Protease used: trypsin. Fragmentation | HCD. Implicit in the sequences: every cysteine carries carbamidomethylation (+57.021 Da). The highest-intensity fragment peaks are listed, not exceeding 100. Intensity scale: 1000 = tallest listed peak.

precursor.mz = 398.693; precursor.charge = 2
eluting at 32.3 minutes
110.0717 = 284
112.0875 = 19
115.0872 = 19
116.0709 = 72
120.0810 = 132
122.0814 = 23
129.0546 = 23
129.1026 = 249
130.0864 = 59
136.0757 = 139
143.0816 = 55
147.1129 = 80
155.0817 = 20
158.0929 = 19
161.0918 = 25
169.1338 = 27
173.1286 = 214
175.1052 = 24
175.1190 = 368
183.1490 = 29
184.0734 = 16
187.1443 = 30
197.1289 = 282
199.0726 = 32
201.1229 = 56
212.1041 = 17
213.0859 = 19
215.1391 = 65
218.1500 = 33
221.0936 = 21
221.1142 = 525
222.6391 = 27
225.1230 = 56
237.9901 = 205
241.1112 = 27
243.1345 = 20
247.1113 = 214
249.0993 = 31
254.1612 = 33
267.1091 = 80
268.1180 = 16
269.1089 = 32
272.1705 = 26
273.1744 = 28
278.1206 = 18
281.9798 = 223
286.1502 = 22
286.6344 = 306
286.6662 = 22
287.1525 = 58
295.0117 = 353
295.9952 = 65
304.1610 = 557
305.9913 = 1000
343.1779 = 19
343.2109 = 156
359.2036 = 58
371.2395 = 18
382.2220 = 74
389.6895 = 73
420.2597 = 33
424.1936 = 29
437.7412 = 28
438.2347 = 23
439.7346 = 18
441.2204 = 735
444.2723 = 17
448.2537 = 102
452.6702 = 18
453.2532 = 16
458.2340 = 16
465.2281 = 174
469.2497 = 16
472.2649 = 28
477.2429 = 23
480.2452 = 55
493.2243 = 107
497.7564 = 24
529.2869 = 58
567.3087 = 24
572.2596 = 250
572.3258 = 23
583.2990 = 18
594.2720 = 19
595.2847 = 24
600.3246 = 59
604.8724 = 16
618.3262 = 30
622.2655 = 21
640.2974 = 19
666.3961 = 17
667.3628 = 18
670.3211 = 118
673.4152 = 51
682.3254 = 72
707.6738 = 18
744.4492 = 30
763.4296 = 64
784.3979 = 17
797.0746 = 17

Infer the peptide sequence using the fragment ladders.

Precursor (2+) at m/z 398.693: neutral mass 795.371 Da.

y ladder as read from the C-terminus, with water plus a proton (19.018) as the base:
y1 175.1190: +156.1012 = R
y2 304.1610: +129.0420 = E
y3 441.2204: +137.0594 = H
y4 572.2596: +131.0392 = M
Between the last y ion and the whole peptide (MH+): 224.12 = an unassigned stretch

For the b series, read from the N-terminus and start from a proton (1.007):
b 225.1230: +224.1157 = an unassigned stretch
b 493.2243: +268.1013 = maybe H + M; order not shown
b 622.2655: +129.0412 = E
Last b ion to MH+ minus water: 156.10 = R

What the steps support is [224.1157]MHER; they leave the rest open.

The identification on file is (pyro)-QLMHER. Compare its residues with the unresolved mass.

- (pyro)-QL: calculated 224.116, observed 224.1157
Whole peptide: calculated 795.370 Da, measured 795.371.

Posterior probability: 95%
Annotated peaks:
110.0717 imm. H
112.0875 imm. R-NH3
158.0929 y1-NH3+
175.1190 y1+
197.1289 a2+
225.1230 b2+
247.1113 b4++
278.1206 y4-NH3++
286.1502 y2-H2O+
286.6344 y4++
304.1610 y2+
343.1779 y5++
389.6895 prec-H2O++
424.1936 y3-NH3+
441.2204 y3+
465.2281 a4+
493.2243 b4+
572.2596 y4+
594.2720 a5+
622.2655 b5+